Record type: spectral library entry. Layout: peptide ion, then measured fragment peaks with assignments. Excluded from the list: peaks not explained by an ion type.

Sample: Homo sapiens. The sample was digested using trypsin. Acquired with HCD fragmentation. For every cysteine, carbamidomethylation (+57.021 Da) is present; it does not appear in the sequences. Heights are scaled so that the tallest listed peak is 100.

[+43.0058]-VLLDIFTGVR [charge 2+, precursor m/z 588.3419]
115.087	49	a(1)
120.081	21	imm. F
143.081	62	b(1)
175.118	16	y(1)
199.180	15	internal-LL-CO
227.174	4	internal-LL
233.165	5	internal-IF-CO
256.165	74	b(2)
261.158	5	internal-IF
331.207	14	y(3)
342.202	24	internal-LLD
432.257	19	y(4)
484.278	10	b(4)
579.325	41	y(5)
692.406	46	y(6)
807.434	100	y(7)
920.518	67	y(8)
1033.609	31	y(9)
Confidence: 99%